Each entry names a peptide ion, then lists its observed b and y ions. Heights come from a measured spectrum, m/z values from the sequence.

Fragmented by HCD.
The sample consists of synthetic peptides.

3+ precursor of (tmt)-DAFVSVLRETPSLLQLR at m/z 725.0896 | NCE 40
175.119 100 y1+
288.203 10 y2+
345.197 52 b1+
413.761 10 y7++
416.234 29 b2+
529.346 14 y4+
559.332 19 b8++
563.303 57 b3+
623.853 10 b9++
662.371 57 b4+
674.377 19 b10++
729.462 19 y6+
749.403 71 b5+
766.420 86 b12++
822.962 76 b13++
826.515 95 y7+
848.472 29 b6+
879.517 52 y15++
915.036 76 y16++
927.562 33 y8+
943.533 43 b15++
961.556 19 b7+
1000.075 14 b16++
1056.605 43 y9+

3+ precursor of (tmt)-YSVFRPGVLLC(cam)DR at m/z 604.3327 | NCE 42
175.119 100 y1+
290.146 7 y2+
393.234 20 b1+
441.755 19 b5++
450.177 11 y3+
465.247 4 y8++
480.266 46 b2+
490.282 5 b6++
518.792 7 b7++
543.298 2 y9++
563.261 20 y4+
568.327 24 b8++
579.334 50 b3+
616.832 3 y10++
624.869 22 b9++
666.366 3 y11++
676.345 26 y5+
681.411 8 b10++
709.882 11 y12++
726.402 21 b4+
761.426 3 b11++
775.413 10 y6+
818.940 14 b12++
832.435 20 y7+
929.487 82 y8+
979.556 2 b6+
1135.646 1 b8+
1248.730 2 b9+

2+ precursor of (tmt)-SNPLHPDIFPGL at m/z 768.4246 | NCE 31
132.102 2 y1+
189.123 2 y2+
286.176 65 y3+
317.202 2 b1+
431.245 12 b2+
433.245 21 y4+
438.250 2 b6++
495.764 100 b7++
528.298 3 b3+
552.306 95 b8++
625.840 88 b9++
641.382 39 b4+
674.367 5 b10++
702.877 10 b11++
758.408 11 y7+
778.441 85 b5+
895.467 2 y8+
990.521 12 b7+
1103.605 11 b8+
1105.604 2 y10+
1250.673 18 b9+

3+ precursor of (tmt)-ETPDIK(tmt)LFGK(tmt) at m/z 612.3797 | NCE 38
359.213 32 b1+
376.276 8 y1+
433.297 20 y2+
460.260 26 b2+
525.857 10 y5++
571.845 25 b6++
580.366 28 y3+
582.399 100 y6++
628.387 12 b7++
639.913 2 y7++
672.340 52 b4+
688.439 31 y8++
693.450 17 y4+
701.921 7 b8++
730.432 3 b9++
738.963 19 y9++
785.424 4 b5+
1050.708 2 y5+

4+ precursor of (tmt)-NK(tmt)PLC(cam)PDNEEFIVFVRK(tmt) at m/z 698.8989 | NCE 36
316.226 2 y3++
344.213 8 b1+
351.239 30 b2++
376.276 31 y1+
389.760 2 y4++
399.766 3 b3++
439.295 2 y5++
456.308 19 b4++
495.837 2 y6++
532.377 2 y2+
536.323 45 b5++
569.371 13 y7++
574.652 5 y12+++
627.996 1 y13+++
633.892 15 y8++
642.363 34 b7++
698.414 100 y9++
701.471 6 b2+
755.435 36 y10++
763.906 14 b9++
778.514 6 y4+
806.440 5 b16+++
812.948 9 y11++
817.127 7 y16+++
828.427 33 b10++
861.475 55 y12++
877.582 5 y5+
901.961 21 b11++
941.490 17 y13++
958.503 10 b12++
990.666 3 y6+
998.032 3 y14++
1008.037 3 b13++
1046.559 20 y15++
1071.639 4 b5+
1137.735 4 y7+
1266.777 3 y8+
1721.942 3 y12+